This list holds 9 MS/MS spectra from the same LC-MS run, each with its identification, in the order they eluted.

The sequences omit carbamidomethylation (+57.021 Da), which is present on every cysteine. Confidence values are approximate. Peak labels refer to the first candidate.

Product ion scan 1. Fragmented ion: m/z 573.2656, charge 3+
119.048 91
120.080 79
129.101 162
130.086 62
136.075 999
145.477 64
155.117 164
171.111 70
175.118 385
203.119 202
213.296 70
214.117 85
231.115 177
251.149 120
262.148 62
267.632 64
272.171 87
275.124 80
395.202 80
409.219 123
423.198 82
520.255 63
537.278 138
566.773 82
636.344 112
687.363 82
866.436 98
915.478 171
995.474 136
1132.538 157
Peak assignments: y1 +R = 175.118; y2 +S = 262.148; y3 +F = 409.219; y4 +Q = 537.278; y5 +V = 636.344; y7 +TE = 866.436; y8 +E = 995.474; y9 +H = 1132.538; y9++ = 566.773; y4-NH3 = 520.255; internal-IH = 251.149; internal-HH = 275.124; internal-GDIH = 423.198; immonium F = 120.080; immonium Y = 136.075
Proposed peptide: YGDIHHETEVQFSR
Confidence: very high

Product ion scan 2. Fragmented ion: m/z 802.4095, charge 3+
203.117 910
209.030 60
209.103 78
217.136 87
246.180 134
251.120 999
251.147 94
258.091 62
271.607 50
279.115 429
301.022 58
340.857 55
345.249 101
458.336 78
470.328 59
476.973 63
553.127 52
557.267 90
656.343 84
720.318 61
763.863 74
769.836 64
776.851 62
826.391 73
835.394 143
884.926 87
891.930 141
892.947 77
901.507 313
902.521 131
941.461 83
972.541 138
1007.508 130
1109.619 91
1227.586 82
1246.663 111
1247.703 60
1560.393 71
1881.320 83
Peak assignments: y2 +VK = 246.180; y3 +V = 345.249; y4 +L = 458.336; y8 = 901.507; y9 +A = 972.541; y10 +H = 1109.619; y11 +H = 1246.663; y19++ = 1007.508; b2 +FM = 279.115; a2 = 251.120; internal-HA = 209.103; internal-IH = 251.147; internal-PC = 258.091; internal-PCSVL = 557.267; internal-PCSVLV = 656.343
Proposed peptide: FMLGSTSNHAIHHAPCSVLVVK
Confidence: high

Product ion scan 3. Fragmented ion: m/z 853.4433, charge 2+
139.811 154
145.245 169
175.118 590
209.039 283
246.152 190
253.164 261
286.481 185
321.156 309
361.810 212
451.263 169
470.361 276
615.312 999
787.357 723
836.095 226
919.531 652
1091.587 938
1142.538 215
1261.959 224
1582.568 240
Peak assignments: y1 +R = 175.118; y3 +IY = 451.263; y8 = 919.531; y10 +GD = 1091.587; b5 = 615.312; b7 +GD = 787.357; b11 = 1142.538; y2-NH3 = 321.156; b2-NH3 = 253.164
Proposed peptide: LRTEDGDQAVGLIYR
Confidence: high

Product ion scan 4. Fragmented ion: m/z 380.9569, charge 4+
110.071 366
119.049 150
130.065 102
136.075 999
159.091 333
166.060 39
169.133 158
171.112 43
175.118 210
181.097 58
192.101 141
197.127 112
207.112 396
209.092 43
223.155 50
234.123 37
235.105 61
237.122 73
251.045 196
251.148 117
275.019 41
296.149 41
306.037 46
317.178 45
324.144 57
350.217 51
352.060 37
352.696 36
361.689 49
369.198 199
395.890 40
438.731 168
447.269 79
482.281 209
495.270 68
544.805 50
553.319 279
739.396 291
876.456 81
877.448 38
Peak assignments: y1 +R = 175.118; y3 +GH = 369.198; y4 +L = 482.281; y5 +A = 553.319; y6 +W = 739.396; y7 +H = 876.456; y7++ = 438.731; y8++ +L = 495.270; y9++ +V = 544.805; y10+++ +P = 395.890; b2 +AY = 235.105; y6-NH3++ = 361.689; a2 = 207.112; internal-PV-CO = 169.133; internal-LG = 171.112; internal-PV = 197.127; internal-LH-CO = 223.155; internal-LH = 251.148; internal-HW-CO = 296.149; internal-HW = 324.144; internal-VLH = 350.217; internal-PVLH = 447.269; immonium H = 110.071; immonium Y = 136.075; immonium W = 159.091
Proposed peptide: AYTPVLHWALGHR
Confidence: very high

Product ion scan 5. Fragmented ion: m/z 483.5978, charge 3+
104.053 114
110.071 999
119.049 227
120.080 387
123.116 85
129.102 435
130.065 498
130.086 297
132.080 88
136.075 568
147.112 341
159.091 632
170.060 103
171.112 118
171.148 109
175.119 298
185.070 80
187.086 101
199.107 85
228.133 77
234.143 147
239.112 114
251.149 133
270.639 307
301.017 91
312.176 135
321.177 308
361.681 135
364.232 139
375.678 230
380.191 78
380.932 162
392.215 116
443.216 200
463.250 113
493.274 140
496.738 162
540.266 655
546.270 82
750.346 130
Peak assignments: y1 +R = 175.119; y2 +H = 312.176; y3 +M = 443.216; y4 +P = 540.266; y4++ = 270.639; b3 +LLH = 364.232; b4 +E = 493.274; internal-LHE = 380.191; immonium M = 104.053; immonium H = 110.071; immonium F = 120.080
Proposed peptide: LLHEIFGVPMHR
Confidence: very high

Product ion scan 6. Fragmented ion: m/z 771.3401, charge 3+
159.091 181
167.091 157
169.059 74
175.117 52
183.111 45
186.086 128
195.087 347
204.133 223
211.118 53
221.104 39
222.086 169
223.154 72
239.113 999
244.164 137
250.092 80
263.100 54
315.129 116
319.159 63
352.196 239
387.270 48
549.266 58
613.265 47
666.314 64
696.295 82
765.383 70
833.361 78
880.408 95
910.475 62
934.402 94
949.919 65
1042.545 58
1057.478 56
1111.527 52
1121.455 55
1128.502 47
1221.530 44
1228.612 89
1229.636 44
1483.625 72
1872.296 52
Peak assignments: y2 +GK = 204.133; y3 +D = 319.159; y5 +FM(+15.99) = 613.265; b2 +TH = 239.113; b3 +I = 352.196; b6 +GQE = 666.314; b7 +V = 765.383; b8 +D = 880.408; y5-CH4SO = 549.266; y6-CH4SO = 696.295; y7-CH4SO = 833.361; y8-CH4SO = 934.402; y10-CH4SO = 1221.530; y12-CH4SO = 1483.625; b2-H2O = 221.104; a2 = 211.118; internal-GQ = 186.086; internal-DF = 263.100; internal-GQE = 315.129; immonium W = 159.091
Proposed peptide: THIGQEVDFTWTHM(+15.99)FM(+15.99)DGK
Confidence: high

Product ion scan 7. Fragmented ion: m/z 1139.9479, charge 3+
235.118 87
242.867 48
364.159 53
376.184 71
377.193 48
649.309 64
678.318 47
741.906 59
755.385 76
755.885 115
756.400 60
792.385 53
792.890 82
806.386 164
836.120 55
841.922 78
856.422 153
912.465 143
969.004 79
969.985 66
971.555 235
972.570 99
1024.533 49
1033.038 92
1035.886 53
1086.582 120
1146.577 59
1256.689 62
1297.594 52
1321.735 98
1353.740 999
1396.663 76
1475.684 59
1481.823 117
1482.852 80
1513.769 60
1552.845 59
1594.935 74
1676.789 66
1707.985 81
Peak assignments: y11 = 971.555; y12 +D = 1086.582; y14 +AV = 1256.689; y15 +P = 1353.740; y16 +K = 1481.823; y17 +L = 1594.935; y18 +L = 1707.985; y20++ +HV = 972.570; b7 = 678.318; b16++ = 806.386; b18++ +VL = 912.465; b19++ +L = 969.004; b20++ +K = 1033.038; b20-NH3++ = 1024.533; internal-PH = 235.118; internal-PHE = 364.159
Proposed peptide: GGSIPHEVHGLFGGEHVLLKPAVDGTGIIAGGAVR
Confidence: high

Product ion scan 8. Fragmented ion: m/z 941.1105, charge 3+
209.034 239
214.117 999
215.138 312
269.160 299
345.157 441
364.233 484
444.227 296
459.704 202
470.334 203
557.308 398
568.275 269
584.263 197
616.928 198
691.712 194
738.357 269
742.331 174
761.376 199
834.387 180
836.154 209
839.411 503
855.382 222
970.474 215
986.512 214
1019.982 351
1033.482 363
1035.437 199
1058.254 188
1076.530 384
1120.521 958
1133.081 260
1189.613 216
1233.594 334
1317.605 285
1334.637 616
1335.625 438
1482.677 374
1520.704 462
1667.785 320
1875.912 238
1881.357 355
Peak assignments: y5 = 738.357; y6 +T = 839.411; y8 +GH = 1033.482; y9 +S = 1120.521; y10 +L = 1233.594; y11 +T = 1334.637; y12 +W = 1520.704; b3 +LLH = 364.233; y11-NH3 = 1317.605
Proposed peptide: LLHTLM(+15.99)NESM(+15.99)VWTLSGHTFWTER
Confidence: high

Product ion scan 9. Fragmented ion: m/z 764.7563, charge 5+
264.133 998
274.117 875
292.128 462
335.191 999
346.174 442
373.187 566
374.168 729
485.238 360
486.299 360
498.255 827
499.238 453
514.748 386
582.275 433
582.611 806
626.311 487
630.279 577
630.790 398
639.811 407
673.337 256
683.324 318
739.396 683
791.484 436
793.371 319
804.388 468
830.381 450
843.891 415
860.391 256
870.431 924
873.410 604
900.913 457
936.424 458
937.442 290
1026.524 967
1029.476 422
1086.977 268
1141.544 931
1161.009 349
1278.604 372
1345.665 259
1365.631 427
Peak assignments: y3 +STK = 335.191; y4 +Y = 498.255; y5 +Q = 626.311; y6 +L = 739.396; y7 +M = 870.431; y9 +GV = 1026.524; y10 +D = 1141.544; y11 +H = 1278.604; y11++ = 639.811; y12 +S = 1365.631; y12++ = 683.324; y14++ +GY = 793.371; y15++ +T = 843.891; y16++ +N = 900.913; y17++ +A = 936.424; y18++ +W = 1029.476; y19++ +D = 1086.977; b2 +QY = 292.128; b2-H2O = 274.117; b3-H2O = 373.187; b3-NH3 = 374.168; b7-H2O = 804.388; b9-H2O++ = 514.748; b12-H2O = 1345.665; b12-H2O++ = 673.337; b15-NH3++ = 873.410; a2 = 264.133
Proposed peptide: QYVIFGNHSLFGHFDWANTGYSHDGVMLQYSTK
Confidence: very high

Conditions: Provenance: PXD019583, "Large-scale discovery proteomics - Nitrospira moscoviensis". The analysed material came from Nitrospira moscoviensis. The proteins underwent trypsin digestion. Spectra were acquired on Q Exactive.